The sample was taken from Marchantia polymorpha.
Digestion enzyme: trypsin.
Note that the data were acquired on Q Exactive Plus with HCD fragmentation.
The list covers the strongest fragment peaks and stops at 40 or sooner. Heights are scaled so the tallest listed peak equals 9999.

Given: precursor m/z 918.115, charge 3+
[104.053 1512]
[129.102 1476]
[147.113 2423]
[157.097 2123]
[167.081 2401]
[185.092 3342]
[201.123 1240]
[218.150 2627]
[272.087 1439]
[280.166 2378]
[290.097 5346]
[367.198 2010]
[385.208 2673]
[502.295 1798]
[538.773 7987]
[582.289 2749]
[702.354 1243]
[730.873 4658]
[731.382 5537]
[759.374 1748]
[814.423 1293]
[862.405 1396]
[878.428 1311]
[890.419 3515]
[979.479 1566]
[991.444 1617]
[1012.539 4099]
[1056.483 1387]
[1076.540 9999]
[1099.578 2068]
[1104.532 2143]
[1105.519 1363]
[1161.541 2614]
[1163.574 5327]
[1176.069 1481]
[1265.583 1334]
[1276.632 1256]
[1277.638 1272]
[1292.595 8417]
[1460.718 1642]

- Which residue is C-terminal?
  Lysine [K].

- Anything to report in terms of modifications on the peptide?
  Yes. What should be reported: oxidation on M19.

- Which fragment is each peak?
  147.113 y(1) +K | 218.150 y(2) +A | 502.295 y(5) +GNI | 878.428 y(8) +M[+15.9949]TQ | 979.479 y(9) +T | 1076.540 y(10) +P | 538.773 y(10)++ | 1163.574 y(11) +S | 582.289 y(11)++ | 730.873 y(14)++ +PSL | 290.097 b(3) +SSD | 862.405 b(8) | 991.444 b(9) +E | 1104.532 b(10) +I | 1161.541 b(11) +G | 1292.595 b(12) +M | 129.102 y(1)-H2O | 201.123 y(2)-NH3 | 1012.539 y(10)-CH4SO | 1099.578 y(11)-CH4SO | 272.087 b(3)-H2O | 157.097 internal-PS-CO | 167.081 internal-PS-H2O | 185.092 internal-PS | 385.208 internal-PSLS | 702.354 internal-PPHQEI | 104.053 immonium M

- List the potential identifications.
  SSDLPPHQEIGMPSLSPTM[+15.9949]TQGNIAK (confident)

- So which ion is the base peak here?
  m/z 1076.540 corresponds to y(10), i.e. the last 10 residues (PTMTQGNIAK), charge 1+.